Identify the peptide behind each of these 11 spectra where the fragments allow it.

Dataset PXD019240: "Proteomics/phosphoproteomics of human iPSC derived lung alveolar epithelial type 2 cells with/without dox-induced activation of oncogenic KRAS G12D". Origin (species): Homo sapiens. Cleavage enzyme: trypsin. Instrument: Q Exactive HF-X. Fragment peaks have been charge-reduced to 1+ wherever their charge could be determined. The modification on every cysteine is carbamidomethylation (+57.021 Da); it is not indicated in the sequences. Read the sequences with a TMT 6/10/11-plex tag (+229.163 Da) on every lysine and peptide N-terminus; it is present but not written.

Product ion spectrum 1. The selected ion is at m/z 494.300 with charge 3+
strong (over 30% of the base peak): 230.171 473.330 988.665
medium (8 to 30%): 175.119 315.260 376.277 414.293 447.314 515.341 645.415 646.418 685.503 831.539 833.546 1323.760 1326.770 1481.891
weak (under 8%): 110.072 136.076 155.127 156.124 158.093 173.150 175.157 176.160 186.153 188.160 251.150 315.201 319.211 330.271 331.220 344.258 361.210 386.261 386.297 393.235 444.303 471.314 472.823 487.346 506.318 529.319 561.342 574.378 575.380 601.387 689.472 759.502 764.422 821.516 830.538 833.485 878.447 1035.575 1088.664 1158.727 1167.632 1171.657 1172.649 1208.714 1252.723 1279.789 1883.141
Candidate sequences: unidentified
Precursor neutral mass: 1479.878 Da

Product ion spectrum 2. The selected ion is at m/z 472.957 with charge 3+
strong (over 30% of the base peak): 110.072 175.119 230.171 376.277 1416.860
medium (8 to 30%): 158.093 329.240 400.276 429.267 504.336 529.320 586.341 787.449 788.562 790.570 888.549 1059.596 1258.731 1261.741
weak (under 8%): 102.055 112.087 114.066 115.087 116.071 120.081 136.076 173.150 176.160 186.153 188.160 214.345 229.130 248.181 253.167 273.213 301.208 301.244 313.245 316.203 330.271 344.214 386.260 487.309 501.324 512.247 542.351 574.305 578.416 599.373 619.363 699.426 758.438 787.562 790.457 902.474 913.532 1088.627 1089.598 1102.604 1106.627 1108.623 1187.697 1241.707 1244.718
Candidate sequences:
  VAEIRDQK, probability 95%
PTMs: only the fixed ones; Elemental formula: C56[13C]8H111N15[15N]2O18; Calculated mass: 1415.8502 Da; Precursor neutral mass: 1415.849 Da
Fragment annotation:
376.277 y1
504.336 y2
619.363 y3
888.549 y5
1088.627 y7
329.240 b1
400.276 b2
529.320 b3
913.532 b6
487.309 y2-17
758.438 y4-17
301.244 a1
501.324 a3
1416.860 prec
102.055 immonium E
112.087 immonium R-17
230.171 intact tag

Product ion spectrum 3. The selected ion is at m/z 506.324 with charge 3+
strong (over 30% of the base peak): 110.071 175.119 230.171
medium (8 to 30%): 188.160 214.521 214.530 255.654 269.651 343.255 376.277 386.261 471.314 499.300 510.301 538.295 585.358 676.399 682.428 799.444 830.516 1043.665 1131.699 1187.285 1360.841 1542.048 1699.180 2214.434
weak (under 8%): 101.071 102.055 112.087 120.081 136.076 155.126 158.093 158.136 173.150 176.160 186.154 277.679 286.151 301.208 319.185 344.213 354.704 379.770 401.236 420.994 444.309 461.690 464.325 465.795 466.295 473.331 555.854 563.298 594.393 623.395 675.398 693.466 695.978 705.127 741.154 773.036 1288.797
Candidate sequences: unknown
Precursor neutral mass: 1515.950 Da

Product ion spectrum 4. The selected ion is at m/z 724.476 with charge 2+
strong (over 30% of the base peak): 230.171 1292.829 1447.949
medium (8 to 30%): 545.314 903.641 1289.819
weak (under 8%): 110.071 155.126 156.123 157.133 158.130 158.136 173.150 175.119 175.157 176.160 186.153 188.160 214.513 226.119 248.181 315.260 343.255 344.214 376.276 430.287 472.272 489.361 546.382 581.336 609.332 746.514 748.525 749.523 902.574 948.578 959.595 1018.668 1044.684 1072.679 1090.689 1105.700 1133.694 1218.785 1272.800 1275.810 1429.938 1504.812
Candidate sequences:
  LSDKGLK, probability 99%
PTMs: only the fixed ones; Elemental formula: C57[13C]12H121N12[15N]3O17; Calculated mass: 1446.9378 Da; Precursor neutral mass: 1446.937 Da
Fragment annotation:
376.276 y1
489.361 y2
546.382 y3
903.641 y4
1018.668 y5
1105.700 y6
343.255 b1
430.287 b2
545.314 b3
902.574 b4
959.595 b5
1072.679 b6
315.260 a1
1044.684 a6
1447.949 prec
230.171 intact tag

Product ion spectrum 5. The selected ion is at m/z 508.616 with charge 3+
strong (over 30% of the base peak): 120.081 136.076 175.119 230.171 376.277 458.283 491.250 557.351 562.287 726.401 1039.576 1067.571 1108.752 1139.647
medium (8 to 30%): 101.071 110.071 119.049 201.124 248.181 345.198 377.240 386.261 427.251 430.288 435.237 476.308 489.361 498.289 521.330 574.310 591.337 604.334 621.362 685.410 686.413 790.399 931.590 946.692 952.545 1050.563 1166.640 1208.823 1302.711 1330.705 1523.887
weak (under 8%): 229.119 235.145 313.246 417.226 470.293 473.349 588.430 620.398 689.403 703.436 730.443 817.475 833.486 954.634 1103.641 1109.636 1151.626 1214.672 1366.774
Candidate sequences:
  M[Oxidation]NALDLNMK, probability 99%
PTMs: oxidation on M1; Elemental formula: C59[13C]8H116N14[15N]2O19S2; Calculated mass: 1522.8253 Da; Precursor neutral mass: 1522.826 Da
Fragment annotation:
376.277 y1
621.362 y3
491.250 b2
562.287 b3
790.399 b5
604.334 y3-17
427.251 b2-64
498.289 b3-64
726.401 b5-64
230.171 intact tag

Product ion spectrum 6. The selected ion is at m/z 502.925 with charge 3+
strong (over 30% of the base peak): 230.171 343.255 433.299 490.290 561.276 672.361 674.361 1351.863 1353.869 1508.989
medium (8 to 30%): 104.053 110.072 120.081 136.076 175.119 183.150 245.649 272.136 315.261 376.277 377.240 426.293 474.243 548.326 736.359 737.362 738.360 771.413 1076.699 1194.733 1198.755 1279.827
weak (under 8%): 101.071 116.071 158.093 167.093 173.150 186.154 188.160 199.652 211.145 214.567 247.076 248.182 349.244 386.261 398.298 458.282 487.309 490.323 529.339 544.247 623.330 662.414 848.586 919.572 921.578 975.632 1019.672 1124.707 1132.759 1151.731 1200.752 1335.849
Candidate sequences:
  LM[Oxidation]MDPLSGQNR, probability 99%
PTMs: oxidation on M2; Elemental formula: C59[13C]4H108N17[15N]O20S2; Calculated mass: 1505.7533 Da; Precursor neutral mass: 1505.753 Da
Fragment annotation:
175.119 y1
474.243 y4
561.276 y5
674.361 y6
771.413 y7
343.255 b1
490.290 b2
736.359 b4
158.093 y1-17
272.136 y2-17
544.247 y5-17
426.293 b2-64
672.361 b4-64
315.261 a1
101.071 immonium Q
104.053 immonium M
230.171 intact tag

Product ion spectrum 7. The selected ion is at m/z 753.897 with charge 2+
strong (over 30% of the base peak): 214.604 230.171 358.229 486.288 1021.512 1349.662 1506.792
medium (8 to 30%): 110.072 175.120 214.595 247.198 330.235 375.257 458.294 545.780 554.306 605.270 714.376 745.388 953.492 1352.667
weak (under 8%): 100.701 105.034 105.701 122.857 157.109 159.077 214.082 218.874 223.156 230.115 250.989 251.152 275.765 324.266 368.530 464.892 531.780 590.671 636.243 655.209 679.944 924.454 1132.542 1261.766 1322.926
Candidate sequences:
  QQPGPSEHIER, probability 99%
PTMs: only the fixed ones; Elemental formula: C61[13C]4H104N19[15N]O21; Calculated mass: 1505.7789 Da; Precursor neutral mass: 1505.779 Da
Fragment annotation:
175.120 y1
554.306 y4
924.454 y8
1021.512 y9
358.229 b1
486.288 b2
953.492 b7
545.780 b8^2
157.109 y1-18
1132.542 y10-17
330.235 a1
458.294 a2
745.388 prec-17^2
1506.792 prec
223.156 int HI-28
251.152 int HI
605.270 int PGPSEH
110.072 immonium H
230.171 intact tag

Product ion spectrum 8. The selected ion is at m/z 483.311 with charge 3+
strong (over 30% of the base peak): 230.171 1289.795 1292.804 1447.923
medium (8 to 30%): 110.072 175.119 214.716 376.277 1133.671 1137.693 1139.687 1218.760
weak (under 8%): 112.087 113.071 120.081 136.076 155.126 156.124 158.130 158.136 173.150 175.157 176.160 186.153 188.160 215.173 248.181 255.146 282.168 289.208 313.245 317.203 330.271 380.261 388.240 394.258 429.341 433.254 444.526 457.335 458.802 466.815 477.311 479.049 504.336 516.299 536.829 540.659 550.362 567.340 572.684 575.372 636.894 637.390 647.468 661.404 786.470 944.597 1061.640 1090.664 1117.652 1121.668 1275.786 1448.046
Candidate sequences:
  SAQKAQK, probability 90%
PTMs: only the fixed ones; Elemental formula: C55[13C]12H117N14[15N]3O17; Calculated mass: 1446.9127 Da; Precursor neutral mass: 1446.911 Da
Fragment annotation:
376.277 y1
504.336 y2
575.372 y3
466.815 y4^2
317.203 b1
388.240 b2
516.299 b3
944.597 b5
536.829 b6^2
289.208 a1
477.311 prec-18^3
1447.923 prec
230.171 intact tag

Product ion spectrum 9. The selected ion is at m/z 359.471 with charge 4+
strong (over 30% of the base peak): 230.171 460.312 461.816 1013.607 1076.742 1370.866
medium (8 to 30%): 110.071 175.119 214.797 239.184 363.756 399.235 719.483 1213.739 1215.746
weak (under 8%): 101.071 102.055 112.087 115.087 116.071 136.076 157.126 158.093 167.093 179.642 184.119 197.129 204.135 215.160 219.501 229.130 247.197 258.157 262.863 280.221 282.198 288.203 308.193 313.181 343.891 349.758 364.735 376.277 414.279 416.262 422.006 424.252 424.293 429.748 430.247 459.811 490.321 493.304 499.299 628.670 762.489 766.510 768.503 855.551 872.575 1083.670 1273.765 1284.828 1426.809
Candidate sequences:
  RKEM[Oxidation]QLR, probability 90%
PTMs: oxidation on M4; Elemental formula: C55[13C]8H113N17[15N]2O16S; Calculated mass: 1433.8542 Da; Precursor neutral mass: 1433.855 Da
Fragment annotation:
175.119 y1
288.203 y2
416.262 y3
872.575 b3
158.093 y1-17
399.235 y3-17
499.299 y4-64
363.756 b2-17^2
855.551 b3-17
1083.670 b5-64
101.071 immonium Q
102.055 immonium E
112.087 immonium R-17
230.171 intact tag

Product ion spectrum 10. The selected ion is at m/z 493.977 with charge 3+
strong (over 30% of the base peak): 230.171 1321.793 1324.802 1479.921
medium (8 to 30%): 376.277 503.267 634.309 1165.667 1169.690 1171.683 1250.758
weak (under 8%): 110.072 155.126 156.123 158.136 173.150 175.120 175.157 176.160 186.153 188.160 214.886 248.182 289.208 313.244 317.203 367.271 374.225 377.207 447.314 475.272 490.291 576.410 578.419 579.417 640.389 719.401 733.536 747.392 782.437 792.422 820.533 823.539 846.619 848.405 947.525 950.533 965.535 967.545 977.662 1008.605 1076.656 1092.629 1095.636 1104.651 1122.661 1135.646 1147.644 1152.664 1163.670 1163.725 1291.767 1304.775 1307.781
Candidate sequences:
  SGEMIKK, probability 90%
PTMs: only the fixed ones; Elemental formula: C57[13C]12H121N12[15N]3O17S; Calculated mass: 1478.9099 Da; Precursor neutral mass: 1478.909 Da
Fragment annotation:
376.277 y1
733.536 y2
367.271 y2^2
846.619 y3
977.662 y4
1163.725 y6
317.203 b1
374.225 b2
503.267 b3
634.309 b4
747.392 b5
1104.651 b6
289.208 a1
475.272 a3
719.401 a5
1076.656 a6
1479.921 prec
230.171 intact tag

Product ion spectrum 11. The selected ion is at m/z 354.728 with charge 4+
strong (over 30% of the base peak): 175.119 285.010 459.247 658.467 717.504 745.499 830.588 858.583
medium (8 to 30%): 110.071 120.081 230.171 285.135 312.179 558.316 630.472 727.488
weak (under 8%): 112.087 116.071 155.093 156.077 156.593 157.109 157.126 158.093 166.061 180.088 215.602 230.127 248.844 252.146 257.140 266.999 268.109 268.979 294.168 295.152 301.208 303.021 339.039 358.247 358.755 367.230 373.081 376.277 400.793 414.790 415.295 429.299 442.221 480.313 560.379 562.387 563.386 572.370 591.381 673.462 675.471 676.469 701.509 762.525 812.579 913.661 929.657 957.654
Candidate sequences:
  AKSIVFHR, probability 99%
PTMs: only the fixed ones; Elemental formula: C60[13C]8H112N16[15N]2O14; Calculated mass: 1414.8814 Da; Precursor neutral mass: 1414.883 Da
Fragment annotation:
175.119 y1
312.179 y2
156.593 y2^2
459.247 y3
230.127 y3^2
558.316 y4
301.208 b1
658.467 b2
745.499 b3
858.583 b4
957.654 b5
157.109 y1-18
158.093 y1-17
294.168 y2-18
295.152 y2-17
442.221 y3-17
727.488 b3-18
630.472 a2
717.504 a3
830.588 a4
929.657 a5
257.140 int FH-28
285.135 int FH
110.071 immonium H
112.087 immonium R-17
120.081 immonium F
230.171 intact tag